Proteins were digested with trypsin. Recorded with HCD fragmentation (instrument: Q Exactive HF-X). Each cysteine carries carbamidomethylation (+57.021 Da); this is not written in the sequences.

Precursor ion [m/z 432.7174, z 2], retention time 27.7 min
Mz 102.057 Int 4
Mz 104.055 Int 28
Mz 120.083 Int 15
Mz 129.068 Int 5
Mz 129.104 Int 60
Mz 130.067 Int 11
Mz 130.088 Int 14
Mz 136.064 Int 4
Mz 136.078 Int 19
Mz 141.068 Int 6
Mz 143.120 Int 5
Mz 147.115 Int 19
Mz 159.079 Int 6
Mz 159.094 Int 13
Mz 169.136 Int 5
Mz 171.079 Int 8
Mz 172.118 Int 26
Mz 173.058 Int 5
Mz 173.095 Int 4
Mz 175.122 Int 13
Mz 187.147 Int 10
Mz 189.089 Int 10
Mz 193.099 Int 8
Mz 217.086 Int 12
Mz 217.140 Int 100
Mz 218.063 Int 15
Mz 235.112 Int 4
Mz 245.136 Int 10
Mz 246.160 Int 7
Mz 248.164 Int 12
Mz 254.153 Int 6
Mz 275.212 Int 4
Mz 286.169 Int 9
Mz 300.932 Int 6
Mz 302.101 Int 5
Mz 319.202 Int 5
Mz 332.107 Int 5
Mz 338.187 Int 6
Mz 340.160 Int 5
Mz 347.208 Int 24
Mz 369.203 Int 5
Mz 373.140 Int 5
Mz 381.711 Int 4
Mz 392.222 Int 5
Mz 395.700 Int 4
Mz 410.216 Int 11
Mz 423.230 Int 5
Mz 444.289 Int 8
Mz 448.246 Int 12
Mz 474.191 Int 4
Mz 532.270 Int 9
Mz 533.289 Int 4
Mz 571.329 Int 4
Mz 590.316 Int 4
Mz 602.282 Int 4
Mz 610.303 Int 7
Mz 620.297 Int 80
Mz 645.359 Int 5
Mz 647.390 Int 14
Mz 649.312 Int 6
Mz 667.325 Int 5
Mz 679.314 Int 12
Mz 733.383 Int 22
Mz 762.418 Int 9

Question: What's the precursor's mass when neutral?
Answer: In daltons, 863.420, from (m/z − 1.00728) × 2.

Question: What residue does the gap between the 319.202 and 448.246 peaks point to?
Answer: The residue mass of glutamate (E) is 129.043, which matches the gap of 129.044.

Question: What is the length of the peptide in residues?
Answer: The peptide has 8 residues.

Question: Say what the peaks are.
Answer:
- y(1), 147.115
- y(2), 248.164
- y(3), 319.202
- y(4), 448.246
- y(6), 620.297
- y(7), 733.383
- b(2), 245.136
- y(1)-H2O, 129.104
- y(1)-NH3, 130.088
- y(6)-H2O, 602.282
- a(2), 217.140
- int. GDE, 302.101
- int. GDEA, 373.140
- immonium E, 102.057
- immonium M, 104.055

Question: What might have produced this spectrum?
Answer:
1. MIGDEATK	99%